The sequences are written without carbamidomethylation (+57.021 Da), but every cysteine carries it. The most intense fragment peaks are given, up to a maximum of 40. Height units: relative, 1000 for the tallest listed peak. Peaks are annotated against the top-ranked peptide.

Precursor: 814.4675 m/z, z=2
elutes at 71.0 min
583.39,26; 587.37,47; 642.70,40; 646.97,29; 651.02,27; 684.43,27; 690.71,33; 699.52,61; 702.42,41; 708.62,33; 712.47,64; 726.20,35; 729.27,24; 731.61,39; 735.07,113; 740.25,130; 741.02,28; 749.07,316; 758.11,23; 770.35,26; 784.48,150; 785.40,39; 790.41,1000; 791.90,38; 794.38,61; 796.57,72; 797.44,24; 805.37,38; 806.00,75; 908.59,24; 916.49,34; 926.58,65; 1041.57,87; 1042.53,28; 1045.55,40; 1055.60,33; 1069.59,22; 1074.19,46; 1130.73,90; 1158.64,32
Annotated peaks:
b5	583.39
y5	587.37
y6	702.42
b6	712.47
b13^2 or y13-H2O^2	749.07
b8-H2O	908.59
y8	916.49
b8	926.58
b9	1041.57
b9 M+1	1042.53
y9	1045.55
y10	1158.64
Sequence: LVEKLETLDKNNVL (prob. 0.99)
PTMs: none
Formula: C72H126N18O24
Explained intensity: 25%
Bond coverage: 5 of 13
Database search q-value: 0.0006
Protein match: Olfactomedin-4 (OLFM4, Q6UX06)
Location: 197-210

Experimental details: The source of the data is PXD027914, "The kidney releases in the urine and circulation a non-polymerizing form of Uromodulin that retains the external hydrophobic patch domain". Derived from Homo sapiens. Sample details: method: Orbitrap Fusion Lumos, chymotrypsin digest, CID. Proteolytic enzyme: chymotrypsin. Fragmentation: CID. Low-resolution MS/MS; allow 0.5 m/z on fragment masses.